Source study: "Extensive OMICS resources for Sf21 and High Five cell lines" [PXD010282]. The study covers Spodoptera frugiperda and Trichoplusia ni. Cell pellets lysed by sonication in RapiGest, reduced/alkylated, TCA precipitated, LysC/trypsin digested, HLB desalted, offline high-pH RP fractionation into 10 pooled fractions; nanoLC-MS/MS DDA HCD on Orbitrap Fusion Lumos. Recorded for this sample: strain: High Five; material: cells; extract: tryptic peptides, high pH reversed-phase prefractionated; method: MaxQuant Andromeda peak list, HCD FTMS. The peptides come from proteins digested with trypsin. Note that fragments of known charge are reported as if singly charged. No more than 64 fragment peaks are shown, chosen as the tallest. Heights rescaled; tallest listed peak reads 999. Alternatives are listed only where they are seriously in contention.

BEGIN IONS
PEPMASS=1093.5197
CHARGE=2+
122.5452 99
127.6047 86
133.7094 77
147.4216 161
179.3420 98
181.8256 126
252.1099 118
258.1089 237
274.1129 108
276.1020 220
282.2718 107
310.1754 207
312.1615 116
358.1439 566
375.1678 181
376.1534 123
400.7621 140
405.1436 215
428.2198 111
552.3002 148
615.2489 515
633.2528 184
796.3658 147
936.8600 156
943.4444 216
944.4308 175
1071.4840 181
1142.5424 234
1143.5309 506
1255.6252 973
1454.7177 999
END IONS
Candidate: EVM[Oxidation]QEVAQLAQFDEELYK
ID confidence: 99%
Next best: none in contention
Mods: oxidation on M3
Calculated mass: 2185.0249 Da
Precursor mass error: -0.0 ppm
Intensity explained: 71%
Bonds covered: 10 of 17
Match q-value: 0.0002
Order not fixed by the main ion series: E1-M3, Q4-E5, A7-Q8, D13-E14, E15-L16, Y17-K18
Fragment annotation: 258.1089 internal-QE | 276.1020 internal-M[Oxidation]Q | 310.1754 y2 | 358.1439 b3-H2O | 375.1678 internal-VM[Oxidation]Q | 376.1534 b3 | 405.1436 internal-M[Oxidation]QE | 552.3002 y4 | 615.2489 b5-H2O | 633.2528 b5 | 796.3658 y6 | 943.4444 y7 | 1071.4840 y8 | 1142.5424 y9 | 1255.6252 y10 | 1454.7177 y12